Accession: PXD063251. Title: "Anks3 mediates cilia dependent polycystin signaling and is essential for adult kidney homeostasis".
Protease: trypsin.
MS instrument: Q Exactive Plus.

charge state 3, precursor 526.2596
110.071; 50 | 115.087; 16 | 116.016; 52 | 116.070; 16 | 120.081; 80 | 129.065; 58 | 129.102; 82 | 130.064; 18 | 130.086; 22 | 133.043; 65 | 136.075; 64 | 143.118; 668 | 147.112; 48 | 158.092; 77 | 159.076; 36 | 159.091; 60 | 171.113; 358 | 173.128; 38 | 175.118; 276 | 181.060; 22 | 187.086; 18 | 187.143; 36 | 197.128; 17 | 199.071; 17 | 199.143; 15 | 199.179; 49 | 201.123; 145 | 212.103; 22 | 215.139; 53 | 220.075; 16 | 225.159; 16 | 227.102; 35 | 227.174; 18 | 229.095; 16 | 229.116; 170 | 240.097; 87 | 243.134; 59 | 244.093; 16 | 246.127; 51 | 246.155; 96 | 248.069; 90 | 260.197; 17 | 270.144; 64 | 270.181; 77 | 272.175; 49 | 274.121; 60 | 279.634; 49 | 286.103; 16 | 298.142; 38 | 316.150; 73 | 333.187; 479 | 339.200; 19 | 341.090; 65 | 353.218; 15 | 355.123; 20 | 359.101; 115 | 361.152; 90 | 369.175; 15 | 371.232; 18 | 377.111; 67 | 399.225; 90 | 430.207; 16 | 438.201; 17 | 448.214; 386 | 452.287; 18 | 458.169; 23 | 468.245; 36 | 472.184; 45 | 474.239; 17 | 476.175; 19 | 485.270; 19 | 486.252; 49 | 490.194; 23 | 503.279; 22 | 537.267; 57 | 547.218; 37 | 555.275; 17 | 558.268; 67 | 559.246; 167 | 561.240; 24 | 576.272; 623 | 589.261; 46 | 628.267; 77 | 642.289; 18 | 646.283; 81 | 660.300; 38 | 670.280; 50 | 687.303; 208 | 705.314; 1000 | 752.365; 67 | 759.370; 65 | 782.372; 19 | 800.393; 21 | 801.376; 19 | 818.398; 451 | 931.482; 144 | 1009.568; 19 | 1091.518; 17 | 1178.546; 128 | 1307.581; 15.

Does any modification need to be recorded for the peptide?
Yes. To be listed: carbamidomethylation on C6.

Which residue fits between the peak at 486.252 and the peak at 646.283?
Difference 160.031, in line with cysteine (C) with carbamidomethylation (residue mass 160.031).

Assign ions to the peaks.
175.118 y1; 246.155 y2; 333.187 y3; 448.214 y4; 576.272 y5; 705.314 y6; 818.398 y7; 931.482 y8; 1091.518 y9; 1178.546 y10; 1307.581 y11; 171.113 b2; 270.181 b3; 399.225 b4; 486.252 b5; 646.283 b6; 759.370 b7; 158.092 y1-NH3; 430.207 y4-H2O; 559.246 y5-NH3; 279.634 y5-H2O++; 687.303 y6-H2O; 800.393 y7-H2O; 801.376 y7-NH3; 468.245 b5-H2O; 143.118 a2; 159.076 SA internal; 199.143 VV internal; 199.179 LL-CO internal; 201.123 VE-CO internal; 215.139 LE-CO internal; 220.075 SC[Carbamidomethyl]-CO internal; 227.174 LL internal; 229.116 VE internal; 243.134 LE internal; 244.093 QD internal; 246.127 C[Carbamidomethyl]L-CO internal; 248.069 SC[Carbamidomethyl] internal; 274.121 C[Carbamidomethyl]L internal; 298.142 VES-H2O internal; 316.150 VES internal; 359.101 ESC[Carbamidomethyl]-H2O internal; 361.152 SC[Carbamidomethyl]L internal; 377.111 ESC[Carbamidomethyl] internal; 474.239 SC[Carbamidomethyl]LL internal; 490.194 ESC[Carbamidomethyl]L internal; 133.043 immonium C(cam)

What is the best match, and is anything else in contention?
AVVESC[Carbamidomethyl]LLEQDSAR
Conf.: high

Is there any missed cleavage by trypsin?
There are none.

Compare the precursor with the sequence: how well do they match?
Theoretical m/z = 526.2594, thus error = +0.4 ppm.

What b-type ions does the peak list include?
b2, b3, b4, b5, b6 and b7.

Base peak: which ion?
Ion: y6. m/z: 705.314. Corresponds to the last 6 residues (EQDSAR), charge 1+.